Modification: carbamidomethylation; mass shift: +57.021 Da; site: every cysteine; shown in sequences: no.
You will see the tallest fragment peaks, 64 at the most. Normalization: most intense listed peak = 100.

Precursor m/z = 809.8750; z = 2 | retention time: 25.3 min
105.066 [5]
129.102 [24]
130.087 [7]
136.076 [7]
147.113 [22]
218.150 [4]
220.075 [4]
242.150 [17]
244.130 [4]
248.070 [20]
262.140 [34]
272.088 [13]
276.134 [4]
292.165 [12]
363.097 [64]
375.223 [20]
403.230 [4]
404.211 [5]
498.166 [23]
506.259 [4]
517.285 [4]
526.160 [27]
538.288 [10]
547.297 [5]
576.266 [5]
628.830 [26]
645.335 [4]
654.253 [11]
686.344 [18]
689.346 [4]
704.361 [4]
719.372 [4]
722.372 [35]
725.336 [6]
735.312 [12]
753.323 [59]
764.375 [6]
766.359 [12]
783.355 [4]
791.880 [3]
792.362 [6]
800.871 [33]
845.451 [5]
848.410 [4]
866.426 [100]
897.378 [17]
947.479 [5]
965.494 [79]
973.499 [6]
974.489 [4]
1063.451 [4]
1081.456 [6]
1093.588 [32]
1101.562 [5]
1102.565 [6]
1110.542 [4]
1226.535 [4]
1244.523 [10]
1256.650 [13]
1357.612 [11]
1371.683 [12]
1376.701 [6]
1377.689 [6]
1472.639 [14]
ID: SCDYKVGSPSYLDK, near certain, 99%
PTMs: only the fixed ones | Chemical formula: C70H107N17O25S | Calculated monoisotopic mass: 1617.7345 Da | Share of listed intensity explained: 85% | Backbone bonds with an ion: 11 of 13 | Measured neutral mass: 1617.735 Da
Assignments: {"y8": 866.426, "y9": 965.494, "b3": 363.097, "b6": 753.323, "y6": 722.372, "y2": 262.140, "p-H2O²⁺": 800.871, "y10": 1093.588, "b4": 526.160, "y11²⁺": 628.830, "y1-H2O": 129.102, "a4": 498.166, "y1": 147.113, "b2": 248.070, "y3": 375.223, "y12²⁺": 686.344, "b8": 897.378, "b13": 1472.639, "y11": 1256.650, "internal YK": 292.165, "b6-H2O": 735.312, "y13²⁺": 766.359, "y12": 1371.683, "b12": 1357.612, "b5": 654.253, "b11": 1244.523, "y4": 538.288, "imm. Y": 136.076, "y1-NH3": 130.087, "b10": 1081.456, "internal PSYLD": 576.266, "y9-H2O": 947.479, "y10²⁺": 547.297, "y6-H2O": 704.361, "b10-H2O": 1063.451, "a2": 220.075, "y8-H2O": 848.410, "internal DYKV": 506.259, "y2-H2O": 244.130}

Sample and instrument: Experimental condition: run type: standard. Fragmented by HCD. No biological sample was used; the peptides were synthesised.